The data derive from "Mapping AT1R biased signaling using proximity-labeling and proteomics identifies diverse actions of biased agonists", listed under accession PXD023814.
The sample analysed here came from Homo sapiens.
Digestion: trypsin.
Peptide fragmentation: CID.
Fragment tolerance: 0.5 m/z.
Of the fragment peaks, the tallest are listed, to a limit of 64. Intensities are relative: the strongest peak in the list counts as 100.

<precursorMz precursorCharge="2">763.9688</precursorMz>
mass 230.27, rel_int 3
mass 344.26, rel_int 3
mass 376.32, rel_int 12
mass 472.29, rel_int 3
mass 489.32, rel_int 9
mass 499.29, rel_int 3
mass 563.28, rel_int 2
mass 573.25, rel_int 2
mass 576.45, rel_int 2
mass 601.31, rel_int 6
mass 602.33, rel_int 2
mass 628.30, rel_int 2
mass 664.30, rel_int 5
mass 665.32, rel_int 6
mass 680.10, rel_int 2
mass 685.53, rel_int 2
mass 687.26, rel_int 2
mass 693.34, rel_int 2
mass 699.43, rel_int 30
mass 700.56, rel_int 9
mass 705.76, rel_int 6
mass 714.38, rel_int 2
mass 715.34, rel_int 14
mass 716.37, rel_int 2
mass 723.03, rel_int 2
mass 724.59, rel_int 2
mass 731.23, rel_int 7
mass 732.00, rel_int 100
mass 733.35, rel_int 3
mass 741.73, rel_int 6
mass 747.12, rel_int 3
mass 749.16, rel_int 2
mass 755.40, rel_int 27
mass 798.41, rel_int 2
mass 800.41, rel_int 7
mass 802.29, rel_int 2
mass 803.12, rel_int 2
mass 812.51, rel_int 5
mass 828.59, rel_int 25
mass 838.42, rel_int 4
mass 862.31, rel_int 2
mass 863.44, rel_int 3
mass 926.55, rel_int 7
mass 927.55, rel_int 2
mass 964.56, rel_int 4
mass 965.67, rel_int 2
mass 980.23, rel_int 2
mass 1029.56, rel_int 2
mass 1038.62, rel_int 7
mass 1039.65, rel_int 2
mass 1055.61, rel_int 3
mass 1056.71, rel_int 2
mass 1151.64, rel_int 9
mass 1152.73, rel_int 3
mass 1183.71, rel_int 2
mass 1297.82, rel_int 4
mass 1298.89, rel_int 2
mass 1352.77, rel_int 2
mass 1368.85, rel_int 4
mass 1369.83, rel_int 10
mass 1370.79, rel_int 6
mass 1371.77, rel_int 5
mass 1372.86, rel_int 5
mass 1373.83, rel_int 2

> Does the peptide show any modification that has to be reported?
Yes. The peptide carries the following: a TMT 6/10/11-plex tag on the N-terminus and a TMT 6/10/11-plex tag on K9.

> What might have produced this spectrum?
(+229.16)-NQENLPILK(+229.16) (confidence 99%)

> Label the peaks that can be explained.
344.26 b1, 376.32 y1, 489.32 y2, 601.31 b3, 699.43 y4, 700.56 y4 isotope, 715.34 b4, 716.37 b4 isotope, 800.41 a5, 812.51 y5, 828.59 b5, 926.55 y6, 927.55 y6 isotope, 1055.61 y7, 1056.71 y7 isotope, 1151.64 b8, 1152.73 b8 isotope

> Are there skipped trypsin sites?
No missed sites.

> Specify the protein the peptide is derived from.
Sodium/potassium-transporting ATPase subunit alpha-1 (ATP1A1, P05023), residues 436 to 444.

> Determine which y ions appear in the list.
y1, y2, y4, y5, y6 and y7.